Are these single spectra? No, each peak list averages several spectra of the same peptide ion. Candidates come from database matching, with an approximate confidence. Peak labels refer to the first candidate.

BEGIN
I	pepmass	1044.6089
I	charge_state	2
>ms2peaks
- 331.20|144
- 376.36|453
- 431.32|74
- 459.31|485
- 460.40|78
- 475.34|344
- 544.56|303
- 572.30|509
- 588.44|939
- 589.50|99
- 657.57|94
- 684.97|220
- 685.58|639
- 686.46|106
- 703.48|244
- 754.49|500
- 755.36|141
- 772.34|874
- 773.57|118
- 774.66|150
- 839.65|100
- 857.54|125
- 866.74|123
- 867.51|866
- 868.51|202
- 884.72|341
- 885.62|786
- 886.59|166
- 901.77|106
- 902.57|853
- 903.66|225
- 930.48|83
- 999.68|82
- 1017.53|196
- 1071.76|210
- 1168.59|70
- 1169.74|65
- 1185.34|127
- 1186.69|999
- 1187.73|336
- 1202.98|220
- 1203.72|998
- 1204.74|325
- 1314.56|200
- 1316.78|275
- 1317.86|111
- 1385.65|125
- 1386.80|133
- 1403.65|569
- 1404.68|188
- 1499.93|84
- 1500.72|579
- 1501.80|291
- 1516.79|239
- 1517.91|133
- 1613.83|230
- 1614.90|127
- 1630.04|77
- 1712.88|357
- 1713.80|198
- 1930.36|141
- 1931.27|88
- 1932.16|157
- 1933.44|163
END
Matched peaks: 376.36 [y1]; 475.34 [y2]; 588.44 [y3]; 703.48 [y4]; 774.66 [y5]; 902.57 [y6]; 1017.53 [y7]; 1203.72 [y8]; 1316.78 [y9]; 1403.65 [y10]; 1516.79 [y11]; 1630.04 [y12]; 331.20 [b1]; 459.31 [b2]; 572.30 [b3]; 685.58 [b4]; 772.34 [b5]; 885.62 [b6]; 1071.76 [b7]; 1186.69 [b8]; 1314.56 [b9]; 1385.65 [b10]; 1500.72 [b11]; 1613.83 [b12]; 1712.88 [b13]; 999.68 [y7-H2O]; 1386.80 [y10-NH3]; 1499.93 [y11-NH3]; 754.49 [b5-H2O]; 867.51 [b6-H2O]; 1168.59 [b8-H2O]; 431.32 [a2]; 544.56 [a3]; 657.57 [a4]; 857.54 [a6]; 460.40 [b2 isotope]; 589.50 [y3 isotope]; 886.59 [b6 isotope]; 903.66 [y6 isotope]; 1187.73 [b8 isotope]; 1204.74 [y8 isotope]; 1317.86 [y9 isotope]; 1404.68 [y10 isotope]; 1501.80 [b11 isotope]; 1517.91 [y11 isotope]; 1614.90 [b12 isotope]; 1713.80 [b13 isotope]
Best candidate: [+229.1629]-TQILSIWDQADIVK[+229.1629]
Match confidence: secure, 99%
Elemental formula: C90[13C]8H160N20[15N]2O27
Theoretical neutral mass: 2087.2032 Da
Share of listed intensity explained: 87%
Bond coverage: 13 of 13
Taxon: Zea mays
Residues whose order the peaks leave open: none

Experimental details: This sample is of Zea mays origin. The technique used to fragment the peptides was CID. The fragment scans are low resolution (about ±0.5 m/z).